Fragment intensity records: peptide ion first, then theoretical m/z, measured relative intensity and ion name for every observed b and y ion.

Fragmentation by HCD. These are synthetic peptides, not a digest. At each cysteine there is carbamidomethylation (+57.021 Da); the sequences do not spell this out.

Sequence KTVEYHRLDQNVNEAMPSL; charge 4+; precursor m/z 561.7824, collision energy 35
110.071, 0.17 (imm H)
132.102, 1.00 (y1)
219.134, 0.39 (y2)
230.150, 0.02 (b2)
316.187, 0.66 (y3)
424.223, 0.03 (b10(3+))
447.227, 0.04 (y4)
462.237, 0.11 (b11(3+))
518.264, 0.04 (y5)
533.274, 0.07 (b13(3+))
571.801, 0.05 (b9(2+))
576.288, 0.08 (b14(3+))
621.324, 0.04 (b5)
635.831, 0.18 (b10(2+))
692.852, 0.54 (b11(2+))
742.386, 0.27 (b12(2+))
758.383, 0.04 (b6)
799.408, 0.28 (b13(2+))
863.929, 0.40 (b14(2+))
899.448, 0.30 (b15(2+))
964.968, 0.04 (b16(2+))
1142.595, 0.05 (b9)

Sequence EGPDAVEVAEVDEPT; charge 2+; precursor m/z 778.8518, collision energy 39
120.066, 0.07 (y1)
187.071, 0.06 (b2)
217.118, 1.00 (y2)
284.124, 0.13 (b3)
346.161, 0.02 (y3)
399.151, 0.03 (b4)
470.188, 0.07 (b5)
569.257, 0.06 (b6)
698.299, 0.05 (b7)

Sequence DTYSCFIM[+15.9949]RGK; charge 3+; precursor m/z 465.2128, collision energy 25
147.113, 0.17 (y1)
217.082, 0.15 (b2)
464.231, 0.21 (y7(2+))
507.271, 0.06 (y4)
507.747, 0.64 (y8(2+))
589.278, 1.00 (y9(2+))
620.355, 0.04 (y5)
639.802, 0.07 (y10(2+))
767.423, 0.06 (y6)
927.454, 0.02 (y7)
1014.486, 0.02 (y8)

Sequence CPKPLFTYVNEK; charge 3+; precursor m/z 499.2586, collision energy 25
147.113, 0.07 (y1)
245.137, 0.02 (y4(2+))
258.091, 0.02 (b2)
276.155, 0.06 (y2)
298.665, 0.06 (b5(2+))
326.669, 0.20 (y5(2+))
372.199, 0.32 (b6(2+))
377.193, 0.29 (y6(2+))
386.186, 0.04 (b3)
390.198, 0.28 (y3)
422.723, 0.25 (b7(2+))
450.727, 0.08 (y7(2+))
483.238, 0.02 (b4)
489.267, 0.89 (y4)
504.255, 0.05 (b8(2+))
553.789, 0.02 (b9(2+))
555.795, 0.01 (y9(2+))
596.323, 0.48 (b5)
619.843, 0.03 (y10(2+))
652.330, 0.98 (y5)
668.369, 0.05 (y11(2+))
743.391, 0.45 (b6)
753.378, 1.00 (y6)
844.439, 0.18 (b7)
900.446, 0.11 (y7)
1007.502, 0.03 (b8)
1013.530, 0.01 (y8)
1110.583, 0.02 (y9)